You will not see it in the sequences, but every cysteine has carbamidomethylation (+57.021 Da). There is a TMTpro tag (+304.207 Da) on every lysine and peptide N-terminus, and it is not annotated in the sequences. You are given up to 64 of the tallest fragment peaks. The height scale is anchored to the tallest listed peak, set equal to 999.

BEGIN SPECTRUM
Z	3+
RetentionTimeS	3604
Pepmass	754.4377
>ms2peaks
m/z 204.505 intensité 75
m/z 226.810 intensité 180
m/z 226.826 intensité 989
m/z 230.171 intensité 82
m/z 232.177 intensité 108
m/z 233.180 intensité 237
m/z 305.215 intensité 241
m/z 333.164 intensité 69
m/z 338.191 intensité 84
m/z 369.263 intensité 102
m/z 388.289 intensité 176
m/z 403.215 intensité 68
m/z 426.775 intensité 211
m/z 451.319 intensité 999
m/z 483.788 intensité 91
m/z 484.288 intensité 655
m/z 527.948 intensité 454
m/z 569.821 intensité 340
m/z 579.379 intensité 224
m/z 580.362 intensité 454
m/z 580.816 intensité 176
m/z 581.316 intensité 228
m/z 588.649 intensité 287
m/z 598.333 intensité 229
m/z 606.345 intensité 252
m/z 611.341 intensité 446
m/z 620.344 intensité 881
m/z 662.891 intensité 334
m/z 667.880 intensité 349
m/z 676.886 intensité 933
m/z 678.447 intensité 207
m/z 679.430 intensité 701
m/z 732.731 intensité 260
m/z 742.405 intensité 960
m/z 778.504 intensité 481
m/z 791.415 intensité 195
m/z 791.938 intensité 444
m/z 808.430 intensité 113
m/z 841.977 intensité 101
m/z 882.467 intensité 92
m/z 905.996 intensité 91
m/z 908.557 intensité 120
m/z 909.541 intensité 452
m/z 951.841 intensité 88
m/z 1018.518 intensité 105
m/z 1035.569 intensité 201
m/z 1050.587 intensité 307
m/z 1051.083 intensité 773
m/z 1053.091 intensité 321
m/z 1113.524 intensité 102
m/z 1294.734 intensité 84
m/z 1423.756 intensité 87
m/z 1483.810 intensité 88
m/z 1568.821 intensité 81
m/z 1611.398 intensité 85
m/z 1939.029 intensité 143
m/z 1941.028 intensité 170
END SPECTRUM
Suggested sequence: KDDGNTIMVVQ[+0.9840]K (98%)
Modified residues: deamidation on Q11; Calculated mass: 2260.2919 Da; Mass error: -0.3 ppm; Explained intensity: 53%; Cleavages seen: 10 of 11; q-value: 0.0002; Observed mass: 2260.291 Da
Peak assignments: y1 = 451.319, b8²⁺ = 742.405, b7²⁺ = 676.886, b6²⁺ = 620.344, y3 = 679.430, b3²⁺ = 484.288, y4 = 778.504, y2 = 580.362, y5 = 909.541, b6-H2O²⁺ = 611.341, b9²⁺ = 791.938, b7-H2O²⁺ = 667.880, b5²⁺ = 569.821, intact tag = 305.215, b2²⁺ = 426.775, b1²⁺ = 369.263, b11²⁺ = 905.996, b8 = 1483.810, y9 = 1294.734

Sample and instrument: Digested with trypsin. Tandem mass spectra were obtained on Orbitrap Fusion Lumos.